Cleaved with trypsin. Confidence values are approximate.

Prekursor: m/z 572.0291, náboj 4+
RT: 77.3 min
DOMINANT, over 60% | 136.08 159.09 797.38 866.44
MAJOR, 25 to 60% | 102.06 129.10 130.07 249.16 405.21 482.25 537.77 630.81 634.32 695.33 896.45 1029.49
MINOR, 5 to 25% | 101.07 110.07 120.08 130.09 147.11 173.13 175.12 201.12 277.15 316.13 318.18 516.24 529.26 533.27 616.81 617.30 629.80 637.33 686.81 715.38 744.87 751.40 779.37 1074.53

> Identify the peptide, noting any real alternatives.
KRPDFASSGQWEVYTQSNGK (confident, 99%)

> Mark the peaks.
101.07 (imm. Q) | 102.06 (imm. E) | 120.08 (imm. F) | 129.10 (y1-H2O) | 130.09 (y1-NH3) | 136.08 (imm. Y) | 147.11 (y1) | 159.09 (imm. W) | 316.13 (int. WE) | 318.18 (y3) | 405.21 (y4) | 516.24 (y5-NH3) | 529.26 (b10-NH3(2+)) | 533.27 (y5) | 537.77 (b10(2+)) | 630.81 (b11(2+)) | 634.32 (y6) | 686.81 (b12-NH3(2+)) | 695.33 (b12(2+)) | 715.38 (b6) | 744.87 (b13(2+)) | 779.37 (y7-H2O) | 797.38 (y7) | 896.45 (y8) | 1074.53 (b10)

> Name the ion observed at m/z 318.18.
That's y3 at m/z 318.18, in other words the last 3 residues (NGK), charge 1+.

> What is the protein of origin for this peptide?
Dimethylaniline monooxygenase [N-oxide-forming] 2 (Fmo2, Q8K2I3), residues 115 to 134.

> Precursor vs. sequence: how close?
The error is 0.0 ppm relative to the theoretical m/z of 572.0291.

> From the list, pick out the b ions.
b6, b10, b11, b12 and b13.